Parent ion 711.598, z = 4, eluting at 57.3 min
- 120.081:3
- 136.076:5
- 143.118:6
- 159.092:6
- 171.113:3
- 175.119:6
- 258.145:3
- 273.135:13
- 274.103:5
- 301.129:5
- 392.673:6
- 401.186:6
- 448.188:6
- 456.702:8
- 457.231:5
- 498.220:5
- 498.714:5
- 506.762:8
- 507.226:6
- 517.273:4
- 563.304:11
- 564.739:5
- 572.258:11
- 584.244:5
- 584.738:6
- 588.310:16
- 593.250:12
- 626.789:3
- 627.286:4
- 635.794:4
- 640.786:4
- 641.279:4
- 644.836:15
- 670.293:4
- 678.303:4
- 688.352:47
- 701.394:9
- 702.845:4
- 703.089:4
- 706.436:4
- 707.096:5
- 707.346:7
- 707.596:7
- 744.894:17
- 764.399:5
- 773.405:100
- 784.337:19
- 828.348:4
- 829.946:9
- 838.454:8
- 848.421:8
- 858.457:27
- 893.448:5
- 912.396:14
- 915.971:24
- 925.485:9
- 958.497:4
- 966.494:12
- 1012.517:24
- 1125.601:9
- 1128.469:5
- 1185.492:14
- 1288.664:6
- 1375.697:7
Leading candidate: NWRDPDQTDGLGLSYLSSHIANVER (confidence 99%)
Modified residues: none
Share of listed intensity explained: 92%
Backbone bonds with an ion: 20 of 24
Protein: Gelsolin (GSN, P06396)
Residues: 395-419
Measured neutral mass: 2842.363 Da
Order taken from the database: N1-W2, P5-D6, N22-E24
What each peak is:
- 120.081:3 = ?
- 136.076:5 = imm. Y
- 143.118:6 = int. GL-CO
- 159.092:6 = imm. W
- 171.113:3 = int. GL
- 175.119:6 = y1+
- 258.145:3 = int. GLS
- 273.135:13 = a2+
- 274.103:5 = int. TDG
- 301.129:5 = b2+
- 392.673:6 = b6++
- 401.186:6 = ?
- 448.188:6 = b7-NH3++
- 456.702:8 = b7++
- 457.231:5 = b3+
- 498.220:5 = b8-H2O++
- 498.714:5 = b8-NH3++
- 506.762:8 = y9++
- 507.226:6 = b8++
- 517.273:4 = y4+
- 563.304:11 = y10++
- 564.739:5 = b9++
- 572.258:11 = b4+
- 584.244:5 = b10-H2O++
- 584.738:6 = b10-NH3++
- 588.310:16 = y5+
- 593.250:12 = b10++
- 626.789:3 = ?
- 627.286:4 = ?
- 635.794:4 = ?
- 640.786:4 = b11-H2O++
- 641.279:4 = b11-NH3++
- 644.836:15 = y11++
- 670.293:4 = ?
- 678.303:4 = b12++
- 688.352:47 = y12++
- 701.394:9 = y6+
- 702.845:4 = ?
- 703.089:4 = ?
- 706.436:4 = ?
- 707.096:5 = p-H2O++++
- 707.346:7 = p-NH3++++
- 707.596:7 = p-NH3++++ 13C
- 744.894:17 = y13++
- 764.399:5 = y14-H2O++
- 773.405:100 = y14++
- 784.337:19 = b6+
- 828.348:4 = ?
- 829.946:9 = y15++
- 838.454:8 = y7+
- 848.421:8 = y23+++
- 858.457:27 = y16++
- 893.448:5 = ?
- 912.396:14 = b7+
- 915.971:24 = y17++
- 925.485:9 = y8+
- 958.497:4 = ?
- 966.494:12 = y18++
- 1012.517:24 = y9+
- 1125.601:9 = y10+
- 1128.469:5 = b9+
- 1185.492:14 = b10+
- 1288.664:6 = y11+
- 1375.697:7 = y12+

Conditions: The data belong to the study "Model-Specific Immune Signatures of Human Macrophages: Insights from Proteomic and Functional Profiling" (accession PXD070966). Derived from Homo sapiens. Recorded for this sample: material: PBMC-derived macrophages; treatment: untreated; time: 48 h; medium: RPMI-1640 with 5% human serum and M-CSF. Digestion was done with trypsin. Precursors were fragmented using HCD; instrument: Orbitrap Exploris 480.